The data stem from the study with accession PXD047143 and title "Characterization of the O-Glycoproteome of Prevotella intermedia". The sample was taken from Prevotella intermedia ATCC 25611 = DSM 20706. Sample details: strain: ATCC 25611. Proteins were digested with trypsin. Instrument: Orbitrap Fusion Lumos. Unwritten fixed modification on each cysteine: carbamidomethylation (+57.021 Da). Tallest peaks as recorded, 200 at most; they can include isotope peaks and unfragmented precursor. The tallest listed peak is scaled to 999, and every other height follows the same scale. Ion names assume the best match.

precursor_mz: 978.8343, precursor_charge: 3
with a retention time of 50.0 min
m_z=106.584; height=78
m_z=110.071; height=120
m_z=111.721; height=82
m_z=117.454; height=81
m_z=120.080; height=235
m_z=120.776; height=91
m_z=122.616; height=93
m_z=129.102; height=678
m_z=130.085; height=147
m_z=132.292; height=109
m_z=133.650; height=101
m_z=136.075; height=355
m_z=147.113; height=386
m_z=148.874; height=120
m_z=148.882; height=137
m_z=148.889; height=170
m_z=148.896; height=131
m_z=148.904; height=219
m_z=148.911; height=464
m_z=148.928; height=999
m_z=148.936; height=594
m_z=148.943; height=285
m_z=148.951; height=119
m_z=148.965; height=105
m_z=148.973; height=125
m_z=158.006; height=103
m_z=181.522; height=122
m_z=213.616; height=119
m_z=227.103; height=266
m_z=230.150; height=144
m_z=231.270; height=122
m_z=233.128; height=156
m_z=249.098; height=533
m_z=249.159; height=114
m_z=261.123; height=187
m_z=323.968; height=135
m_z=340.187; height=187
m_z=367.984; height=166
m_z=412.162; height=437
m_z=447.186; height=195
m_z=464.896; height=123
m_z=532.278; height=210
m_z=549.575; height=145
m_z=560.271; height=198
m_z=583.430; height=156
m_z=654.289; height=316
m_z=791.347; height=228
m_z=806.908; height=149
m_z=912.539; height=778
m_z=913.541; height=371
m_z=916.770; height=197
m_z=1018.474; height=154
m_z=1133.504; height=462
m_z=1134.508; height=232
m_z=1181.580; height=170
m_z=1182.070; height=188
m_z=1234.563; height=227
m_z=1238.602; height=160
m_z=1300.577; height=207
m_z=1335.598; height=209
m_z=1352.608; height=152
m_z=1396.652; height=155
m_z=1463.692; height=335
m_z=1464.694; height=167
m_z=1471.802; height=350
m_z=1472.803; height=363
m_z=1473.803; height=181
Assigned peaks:
147.113,y1
912.539,y8
1471.802,y13
249.098,b2
412.162,b3
654.289,b5
791.347,b6
1018.474,b8
1133.504,b9
1335.598,b11
1463.692,b12
1181.580,b20^2
129.102,y1-H2O
130.085,y1-NH3
340.187,int IPE
447.186,int PYEG
560.271,int PYEGI
110.071,imm H
136.075,imm Y
913.541,y8 isotope
1134.508,b9 isotope
1464.694,b12 isotope
1472.803,y13 isotope
1473.803,y13 2nd isotope
Suggested sequence: (-17.03)-QHYLEHNLDTTKPYEGIPELLAELK [near certain]
Elemental formula: C134H204N32O42
Theoretical neutral mass: 2933.4811 Da
Explained intensity: 48%